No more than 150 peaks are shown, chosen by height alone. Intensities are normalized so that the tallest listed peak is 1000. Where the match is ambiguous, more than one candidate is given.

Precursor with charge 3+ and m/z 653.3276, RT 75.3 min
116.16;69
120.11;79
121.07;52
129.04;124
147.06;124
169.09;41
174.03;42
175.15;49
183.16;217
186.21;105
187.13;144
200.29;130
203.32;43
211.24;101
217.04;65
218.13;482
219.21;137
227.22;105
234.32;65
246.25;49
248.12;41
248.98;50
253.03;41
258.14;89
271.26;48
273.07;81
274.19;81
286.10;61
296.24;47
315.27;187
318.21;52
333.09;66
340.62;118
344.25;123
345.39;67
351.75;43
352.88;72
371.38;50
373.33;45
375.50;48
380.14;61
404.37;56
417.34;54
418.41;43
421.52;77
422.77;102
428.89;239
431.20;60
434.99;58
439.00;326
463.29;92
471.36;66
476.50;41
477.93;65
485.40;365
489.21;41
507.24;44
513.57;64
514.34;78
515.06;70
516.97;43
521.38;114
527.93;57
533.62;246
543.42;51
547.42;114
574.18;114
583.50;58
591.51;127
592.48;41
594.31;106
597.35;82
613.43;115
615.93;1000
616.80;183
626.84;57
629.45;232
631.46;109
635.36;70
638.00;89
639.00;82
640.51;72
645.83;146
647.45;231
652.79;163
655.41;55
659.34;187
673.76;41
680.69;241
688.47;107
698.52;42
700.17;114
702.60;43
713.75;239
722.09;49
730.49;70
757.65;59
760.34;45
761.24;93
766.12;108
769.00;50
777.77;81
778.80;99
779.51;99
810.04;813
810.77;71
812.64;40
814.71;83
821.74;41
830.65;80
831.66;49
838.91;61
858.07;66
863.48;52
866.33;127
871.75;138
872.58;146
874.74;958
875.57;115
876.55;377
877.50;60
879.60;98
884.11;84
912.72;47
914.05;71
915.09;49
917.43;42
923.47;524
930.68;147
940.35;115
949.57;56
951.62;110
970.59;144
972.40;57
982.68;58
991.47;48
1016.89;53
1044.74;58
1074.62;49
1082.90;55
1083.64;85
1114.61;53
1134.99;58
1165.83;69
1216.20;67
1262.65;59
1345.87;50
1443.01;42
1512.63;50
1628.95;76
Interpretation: LPEGWDRDIPVFEADAK [confident]
Modified residues: none
Elemental formula: C89H132N22O28
Calculated mass: 1956.9581 Da
Error: +1.4 ppm
Protein: Transketolase (Mchl_4964, B7KTA9)
Fragment assignments: 147.06 is y1; 200.29 is y2-H2O; 211.24 is b2; 218.13 is y2; 315.27 is y3-H2O; 404.37 is y4; 439.00 is y8 2+; 485.40 is b8 2+; 533.62 is y5 or b9-NH3 2+; 583.50 is b5; 615.93 is y16 3+; 680.69 is y6; 688.47 is y12 2+; 698.52 is b6; 713.75 is b12 2+; 779.51 is y7; 810.04 is y14 2+; 874.74 is y15 2+; 876.55 is y8; 877.50 is y8 iso1; 951.62 is b8-H2O

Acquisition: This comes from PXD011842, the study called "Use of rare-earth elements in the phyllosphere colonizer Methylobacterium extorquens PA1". The sample analysed here came from Methylorubrum extorquens PA1. Sample conditions: strain: PA1; material: bacterial cells. Proteolysis was carried out with trypsin. Peptides were fragmented with HCD and the spectra were recorded on Orbitrap Fusion. Fragment m/z values are accurate only to about 0.5.